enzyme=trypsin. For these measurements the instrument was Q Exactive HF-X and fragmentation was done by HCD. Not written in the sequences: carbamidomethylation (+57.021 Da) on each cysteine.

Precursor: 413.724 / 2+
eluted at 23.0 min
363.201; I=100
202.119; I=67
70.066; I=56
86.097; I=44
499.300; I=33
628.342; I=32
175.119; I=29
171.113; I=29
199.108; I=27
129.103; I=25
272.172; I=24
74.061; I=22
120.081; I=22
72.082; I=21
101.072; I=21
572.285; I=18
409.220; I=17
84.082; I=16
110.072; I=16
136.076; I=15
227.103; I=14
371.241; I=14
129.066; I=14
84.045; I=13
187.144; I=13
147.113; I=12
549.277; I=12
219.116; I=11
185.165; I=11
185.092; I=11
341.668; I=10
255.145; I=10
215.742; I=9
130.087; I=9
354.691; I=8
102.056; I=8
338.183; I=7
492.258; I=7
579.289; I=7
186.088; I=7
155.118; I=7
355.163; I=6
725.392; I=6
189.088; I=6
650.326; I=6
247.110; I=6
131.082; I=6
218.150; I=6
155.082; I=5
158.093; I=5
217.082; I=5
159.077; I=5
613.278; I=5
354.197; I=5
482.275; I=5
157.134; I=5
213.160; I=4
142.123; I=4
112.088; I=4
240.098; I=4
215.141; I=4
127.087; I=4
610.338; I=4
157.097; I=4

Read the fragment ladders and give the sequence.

Taking the precursor at m/z 413.724 with its charge of 2+, we get a neutral mass of 825.433 Da.

y ions read from the C-terminal end; the starting point is water plus a proton (19.018):
y1 175.119: +156.101 = R
y2 272.172: +97.053 = P
y3 371.241: +99.069 = V
y4 499.300: +128.059 = Q
y5 628.342: +129.042 = E
y6 725.392: +97.050 = P
From the last y ion up to MH+: 101.05 = T

For the matched peptide, TPEQVPR, the calculated mass is 825.434 Da.

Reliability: very strong
What each peak is: 70.066 imm. P, 72.082 imm. V, 74.061 a1, 84.045 imm. E-H2O, 101.072 imm. Q, 102.056 imm. E, 112.088 imm. R-NH3, 158.093 y1-NH3, 171.113 a2, 175.119 y1, 199.108 b2, 227.103 PE internal, 255.145 y2-NH3, 272.172 y2, 354.197 y6-H2O(2+), 354.691 y6-NH3(2+), 355.163 PEQ internal, 363.201 y6(2+), 371.241 y3, 482.275 y4-NH3, 499.300 y4, 610.338 y5-H2O, 628.342 y5, 725.392 y6